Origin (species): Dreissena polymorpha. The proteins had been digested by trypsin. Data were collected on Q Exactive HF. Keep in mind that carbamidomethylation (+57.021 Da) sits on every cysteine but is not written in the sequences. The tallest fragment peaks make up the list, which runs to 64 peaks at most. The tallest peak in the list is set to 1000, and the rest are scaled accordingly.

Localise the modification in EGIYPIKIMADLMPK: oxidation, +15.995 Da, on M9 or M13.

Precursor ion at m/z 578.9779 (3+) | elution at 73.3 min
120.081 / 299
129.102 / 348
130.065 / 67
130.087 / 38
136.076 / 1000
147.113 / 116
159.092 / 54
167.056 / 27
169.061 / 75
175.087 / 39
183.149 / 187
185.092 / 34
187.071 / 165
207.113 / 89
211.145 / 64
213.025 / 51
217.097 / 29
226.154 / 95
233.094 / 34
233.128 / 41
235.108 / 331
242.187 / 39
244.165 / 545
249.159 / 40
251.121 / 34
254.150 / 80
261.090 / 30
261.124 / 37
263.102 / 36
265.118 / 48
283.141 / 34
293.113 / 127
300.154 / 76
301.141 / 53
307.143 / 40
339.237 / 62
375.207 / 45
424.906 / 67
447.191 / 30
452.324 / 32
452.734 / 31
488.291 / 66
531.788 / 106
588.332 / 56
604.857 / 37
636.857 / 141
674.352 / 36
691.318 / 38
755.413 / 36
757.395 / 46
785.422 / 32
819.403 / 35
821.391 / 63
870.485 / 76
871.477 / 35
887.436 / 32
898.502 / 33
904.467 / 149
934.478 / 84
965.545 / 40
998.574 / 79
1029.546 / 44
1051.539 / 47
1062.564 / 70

y3 at 375.207, y4 at 488.291 and y6 at 674.352 will fit M9 but will not fit M13. The peptide is EGIYPIKIM[Oxidation]ADLMPK, with the modification on M9.

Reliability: 0.99
Fragment annotation:
129.102: y1-H2O
130.087: y1-NH3
136.076: imm Y
147.113: y1
169.061: b2-H2O
183.149: internal-PI-CO
187.071: b2
211.145: internal-PI
226.154: y2-H2O
233.128: internal-YP-CO
242.187: internal-IK
244.165: y2
261.124: internal-YP
300.154: b3
339.237: internal-PIK
375.207: y3
447.191: internal-IM[Oxidation]AD
452.324: internal-PIKI
488.291: y4
531.788: y9(2+)
588.332: y10(2+)
604.857: y11-CH4SO(2+)
636.857: y11(2+)
674.352: y6
757.395: y7-CH4SO
821.391: y7
934.478: y8
998.574: y9-CH4SO
1062.564: y9